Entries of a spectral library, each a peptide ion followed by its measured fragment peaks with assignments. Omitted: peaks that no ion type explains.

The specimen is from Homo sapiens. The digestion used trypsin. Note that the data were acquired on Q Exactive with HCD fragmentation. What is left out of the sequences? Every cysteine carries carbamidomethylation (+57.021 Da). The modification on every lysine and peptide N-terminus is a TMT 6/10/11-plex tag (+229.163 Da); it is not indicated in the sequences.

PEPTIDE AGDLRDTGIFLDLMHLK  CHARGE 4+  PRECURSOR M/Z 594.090
752.405  100 = b12++
489.360  72 = y2
376.276  60 = y1
473.256  53 = b3
626.419  29 = y3
313.713  27 = y3++
230.170  20 = tag ion
638.349  20 = b10++
564.815  19 = b9++
808.947  14 = b13++
120.081  13 = imm. F
251.150  8 = int. HL
223.156  8 = int. HL-CO
757.460  7 = y4
508.273  7 = b8++
694.892  7 = b11++
269.107  6 = int. MH
429.238  6 = b6++
1275.682  6 = b10
376.187  5 = int. FLD
1503.803  5 = b12
998.512  5 = b8-NH3
233.165  4 = int. IF-CO
382.191  4 = int. LMH
358.229  3 = b2
261.160  3 = int. IF
Confidence: 99%

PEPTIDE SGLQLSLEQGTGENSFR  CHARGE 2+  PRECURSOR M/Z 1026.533
615.365  100 = b4
230.170  79 = tag ion
487.307  66 = b3
374.224  53 = b2
815.484  48 = b6
1324.609  41 = y12
459.314  40 = a3
728.451  38 = b5
317.202  36 = b1
1057.608  35 = b8
523.261  35 = y4
175.119  33 = y1
587.369  28 = a4
1437.695  25 = y13
1565.751  25 = y14
995.447  25 = y9
1018.019  24 = p-NH3++
928.565  22 = b7
867.394  19 = y8
1736.860  19 = y16 isotope
289.207  17 = a1
1124.493  17 = y10
506.236  16 = y4-NH3
709.325  14 = y6
1017.525  13 = p-H2O++
1237.576  12 = y11
910.558  11 = b7-H2O
700.456  11 = a5
1735.867  10 = y16
305.160  7 = y2-NH3
Confidence: 99%

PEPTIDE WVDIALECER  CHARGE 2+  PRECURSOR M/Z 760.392
230.170  100 = tag ion
630.344  62 = b3
890.440  59 = y7
175.119  39 = y1
814.465  37 = b5
416.249  29 = b1
1104.533  24 = y9
743.428  23 = b4
1005.467  20 = y8
464.192  19 = y3
388.254  16 = a1
447.166  13 = y3-NH3
515.318  13 = b2
777.357  12 = y6
1056.591  11 = b7
927.552  9 = b6
290.081  8 = int. EC
158.092  7 = y1-NH3
159.092  6 = imm. W
133.043  5 = imm. C(cam)
706.318  5 = y5
185.128  5 = int. IA
287.135  5 = y2-NH3
Confidence: 99%